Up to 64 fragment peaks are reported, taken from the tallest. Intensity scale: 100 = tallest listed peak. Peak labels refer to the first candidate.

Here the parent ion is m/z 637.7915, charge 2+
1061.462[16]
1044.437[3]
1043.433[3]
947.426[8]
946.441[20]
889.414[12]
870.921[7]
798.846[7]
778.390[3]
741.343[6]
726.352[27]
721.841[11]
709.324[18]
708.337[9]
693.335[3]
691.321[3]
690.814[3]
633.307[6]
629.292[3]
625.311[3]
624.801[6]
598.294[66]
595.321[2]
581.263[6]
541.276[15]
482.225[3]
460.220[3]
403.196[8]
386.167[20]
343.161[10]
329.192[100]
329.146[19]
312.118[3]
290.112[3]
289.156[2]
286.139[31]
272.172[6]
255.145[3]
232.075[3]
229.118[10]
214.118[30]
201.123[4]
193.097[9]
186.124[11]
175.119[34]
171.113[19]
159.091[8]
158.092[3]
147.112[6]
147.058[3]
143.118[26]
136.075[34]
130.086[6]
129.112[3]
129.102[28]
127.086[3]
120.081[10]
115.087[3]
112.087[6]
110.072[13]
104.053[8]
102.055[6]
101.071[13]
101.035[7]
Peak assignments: 175.119 [y(1) +R] | 272.172 [y(2) +P] | 329.192 [y(3) +G] | 541.276 [y(5) +PD] | 598.294 [y(6) +G] | 726.352 [y(7) +Q] | 889.414 [y(8) +Y] | 946.441 [y(9) +G] | 1061.462 [y(10) +D] | 101.035 [b(1) +[+43.0058]-G] | 214.118 [b(2) +L] | 329.146 [b(3) +D] | 386.167 [b(4) +G] | 158.092 [y(1)-NH3] | 255.145 [y(2)-NH3] | 581.263 [y(6)-NH3] | 708.337 [y(7)-H2O] | 709.324 [y(7)-NH3] | 1044.437 [y(10)-NH3] | 186.124 [a(2)] | 201.123 [internal LD-CO] | 229.118 [internal LD] | 286.139 [internal LDG] | 101.071 [imm Q] | 112.087 [imm R-NH3] | 129.112 [imm R] | 136.075 [imm Y]
Shortlist:
  [+43.0058]-GLDGYQGPDGPR (99%)
Precursor mass error: -0.2 ppm
Share of listed intensity explained: 67%
Bonds covered: 10 of 11
Protein: Collagen alpha-2(IV) chain (COL4A2, P08572)
Location: 323-334
Taxon: Homo sapiens
Precursor neutral mass: 1273.568 Da
Residues the ladder does not order: P8-D9

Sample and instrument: Material from Homo sapiens was analysed. Experimental condition: material: lung tissue; clinical group: lung squamous cell carcinoma tumor; method: label-free LC-MS/MS, Q Exactive, basic reversed-phase fractionation; fraction: bRPLC fraction 12. The proteins were cleaved with trypsin. The spectra were recorded with HCD fragmentation.